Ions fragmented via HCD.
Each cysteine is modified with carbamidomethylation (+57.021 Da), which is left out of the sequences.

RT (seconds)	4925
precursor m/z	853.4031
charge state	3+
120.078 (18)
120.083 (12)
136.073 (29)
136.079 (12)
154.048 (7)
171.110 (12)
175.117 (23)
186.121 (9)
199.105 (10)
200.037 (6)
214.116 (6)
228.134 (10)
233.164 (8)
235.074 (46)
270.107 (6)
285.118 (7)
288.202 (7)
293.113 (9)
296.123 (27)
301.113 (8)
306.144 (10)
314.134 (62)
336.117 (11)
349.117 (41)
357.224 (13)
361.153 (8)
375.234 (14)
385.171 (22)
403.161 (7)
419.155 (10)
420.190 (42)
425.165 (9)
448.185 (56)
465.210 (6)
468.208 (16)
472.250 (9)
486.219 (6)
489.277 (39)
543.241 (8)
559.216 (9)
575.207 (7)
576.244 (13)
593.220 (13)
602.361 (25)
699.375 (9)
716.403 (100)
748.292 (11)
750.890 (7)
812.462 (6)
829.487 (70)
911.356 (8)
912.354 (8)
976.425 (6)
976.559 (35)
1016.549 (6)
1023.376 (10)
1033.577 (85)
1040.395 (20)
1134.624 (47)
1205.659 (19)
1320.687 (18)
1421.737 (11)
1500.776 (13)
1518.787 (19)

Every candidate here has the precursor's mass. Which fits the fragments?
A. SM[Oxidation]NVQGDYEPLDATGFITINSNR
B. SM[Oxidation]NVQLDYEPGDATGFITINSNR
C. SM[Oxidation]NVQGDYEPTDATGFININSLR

C

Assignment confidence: confident
Fragment ions:
mz,ion
716.403,y6
1033.577,y9
829.487,y7
314.134,PTD internal
448.185,b4
1134.624,y10
235.074,b2
420.190,a4
349.117,b3
489.277,y4
976.559,y8
136.073,imm. Y
296.123,PTD-H2O internal
602.361,y5
175.117,y1
385.171,PTDA internal
1040.395,b9
1518.787,y14
1205.659,y11
1320.687,y12
375.234,y3
357.224,y3-H2O
1500.776,y14-H2O
576.244,b5
120.083,imm. F
748.292,b7
1421.737,y13
336.117,GDY internal
199.105,PT internal
1023.376,b9-NH3
306.144,TGF internal
228.134,VQ internal
472.250,y4-NH3
699.375,y6-NH3
293.113,YE internal
559.216,b5-NH3
186.121,NV-CO internal
301.113,QGD internal
912.354,b8 M+1
911.356,b8
361.153,M[Oxidation]NV internal
543.241,PTDATG internal
750.890,y14-H2O++
285.118,b3-CH4SO
288.202,y2
214.116,NV internal
486.219,PTDAT internal
1016.549,y9-NH3
812.462,y7-NH3